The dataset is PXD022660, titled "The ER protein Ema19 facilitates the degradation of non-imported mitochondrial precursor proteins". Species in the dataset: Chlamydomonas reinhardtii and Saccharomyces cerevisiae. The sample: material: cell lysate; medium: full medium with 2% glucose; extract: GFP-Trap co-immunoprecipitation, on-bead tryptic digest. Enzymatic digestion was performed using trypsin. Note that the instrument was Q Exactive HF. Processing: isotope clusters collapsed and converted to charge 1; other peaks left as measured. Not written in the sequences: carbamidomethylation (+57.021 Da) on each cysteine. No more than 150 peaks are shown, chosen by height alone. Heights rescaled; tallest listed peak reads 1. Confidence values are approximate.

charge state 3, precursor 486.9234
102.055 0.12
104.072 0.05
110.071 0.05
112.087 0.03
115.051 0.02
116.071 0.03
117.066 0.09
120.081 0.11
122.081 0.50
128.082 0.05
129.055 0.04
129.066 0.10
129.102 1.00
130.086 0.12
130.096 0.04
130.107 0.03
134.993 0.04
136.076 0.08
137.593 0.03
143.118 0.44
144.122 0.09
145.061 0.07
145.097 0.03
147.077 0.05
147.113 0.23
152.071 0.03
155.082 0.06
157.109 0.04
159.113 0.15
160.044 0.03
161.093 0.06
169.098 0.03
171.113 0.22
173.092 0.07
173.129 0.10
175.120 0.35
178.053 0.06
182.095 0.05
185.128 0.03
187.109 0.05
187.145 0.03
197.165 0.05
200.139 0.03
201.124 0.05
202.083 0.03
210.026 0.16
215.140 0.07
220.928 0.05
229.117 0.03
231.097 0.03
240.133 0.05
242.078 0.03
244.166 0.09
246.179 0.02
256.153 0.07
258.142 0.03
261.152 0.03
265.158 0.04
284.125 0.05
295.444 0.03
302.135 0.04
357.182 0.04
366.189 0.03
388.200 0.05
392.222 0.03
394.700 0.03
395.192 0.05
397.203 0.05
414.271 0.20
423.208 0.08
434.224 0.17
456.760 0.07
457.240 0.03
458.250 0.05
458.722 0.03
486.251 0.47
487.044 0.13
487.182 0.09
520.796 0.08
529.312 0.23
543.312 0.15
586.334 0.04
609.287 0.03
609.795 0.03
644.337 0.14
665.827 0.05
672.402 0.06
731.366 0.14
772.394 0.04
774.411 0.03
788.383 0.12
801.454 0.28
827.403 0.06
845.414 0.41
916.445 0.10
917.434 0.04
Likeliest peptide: KLATEAGGSDERPK, 99%
Molecular formula: C60H103N19O23; Precursor mass error: +0.7 ppm; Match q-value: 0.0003; Taxon: Saccharomyces cerevisiae; Stretches of unproven order: A3-T4, E11-R12
Annotation: 147.113: y1; 244.166: y2; 529.312: y4; 265.158: y4²⁺; 644.337: y5; 731.366: y6; 366.189: y6²⁺; 788.383: y7; 394.700: y7²⁺; 845.414: y8; 423.208: y8²⁺; 916.445: y9; 458.722: y9²⁺; 609.287: y12²⁺; 665.827: y13²⁺; 414.271: b4; 543.312: b5; 129.102: y1-H2O; 130.086: y1-NH3; 256.153: y4-H2O²⁺; 357.182: y6-H2O²⁺; 827.403: y8-H2O; 202.083: int(GGS); 284.125: int(ATE-H2O); 302.135: int(ATE); 102.055: immonium E; 112.087: immonium R-NH3; 130.107: y1-H2O iso1